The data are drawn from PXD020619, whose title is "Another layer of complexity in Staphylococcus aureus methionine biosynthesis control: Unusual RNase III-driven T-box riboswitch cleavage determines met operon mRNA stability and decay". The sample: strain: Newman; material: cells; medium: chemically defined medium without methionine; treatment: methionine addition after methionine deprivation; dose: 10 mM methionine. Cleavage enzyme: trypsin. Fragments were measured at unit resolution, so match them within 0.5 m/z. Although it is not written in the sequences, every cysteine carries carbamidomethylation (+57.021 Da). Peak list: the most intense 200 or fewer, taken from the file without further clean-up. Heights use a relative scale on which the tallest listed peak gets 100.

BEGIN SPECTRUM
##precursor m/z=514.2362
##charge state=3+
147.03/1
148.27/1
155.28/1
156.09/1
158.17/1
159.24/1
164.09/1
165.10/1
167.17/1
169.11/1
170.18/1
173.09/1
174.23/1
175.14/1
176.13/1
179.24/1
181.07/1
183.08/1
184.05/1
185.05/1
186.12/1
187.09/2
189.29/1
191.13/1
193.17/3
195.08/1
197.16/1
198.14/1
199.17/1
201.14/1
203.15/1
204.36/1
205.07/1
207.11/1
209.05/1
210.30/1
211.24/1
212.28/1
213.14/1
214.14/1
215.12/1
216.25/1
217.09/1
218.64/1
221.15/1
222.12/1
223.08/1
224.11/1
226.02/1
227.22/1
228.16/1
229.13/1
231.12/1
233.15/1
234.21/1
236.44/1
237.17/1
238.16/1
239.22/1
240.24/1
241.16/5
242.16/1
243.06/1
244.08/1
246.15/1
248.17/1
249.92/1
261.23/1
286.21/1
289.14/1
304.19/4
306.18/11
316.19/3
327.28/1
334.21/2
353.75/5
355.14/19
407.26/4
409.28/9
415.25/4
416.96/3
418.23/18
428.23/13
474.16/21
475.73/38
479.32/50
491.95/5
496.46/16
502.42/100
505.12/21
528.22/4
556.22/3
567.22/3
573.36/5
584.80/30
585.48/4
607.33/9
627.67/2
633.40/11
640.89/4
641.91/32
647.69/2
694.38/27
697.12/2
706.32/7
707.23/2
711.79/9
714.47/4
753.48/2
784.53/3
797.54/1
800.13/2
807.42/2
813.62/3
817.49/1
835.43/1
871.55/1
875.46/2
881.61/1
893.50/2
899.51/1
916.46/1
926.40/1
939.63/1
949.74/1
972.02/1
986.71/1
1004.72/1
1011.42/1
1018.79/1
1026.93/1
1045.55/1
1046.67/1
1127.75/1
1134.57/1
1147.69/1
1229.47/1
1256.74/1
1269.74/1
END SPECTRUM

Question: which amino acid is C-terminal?
Lysine [K].

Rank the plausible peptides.
* EENFADEVKGQM[Oxidation]K - firm

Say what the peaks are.
241.16 b2-H2O
304.19 y5++
355.14 b3-H2O
409.28 b7-H2O++ or y7-H2O++
418.23 y7++ or b7++
428.23 y11+++
475.73 y8++
479.32 y4
502.42 y9-H2O++ or b4-H2O
573.36 b5-H2O
584.80 y10++
607.33 y5
641.91 y11++

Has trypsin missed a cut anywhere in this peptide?
The count is 1, after K9.

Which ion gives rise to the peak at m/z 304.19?
The ion observed at m/z 304.19 is y5++. It represents the last 5 residues (KGQMK), charge 2+.

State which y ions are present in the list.
y4, y5, y8, y10 and y11.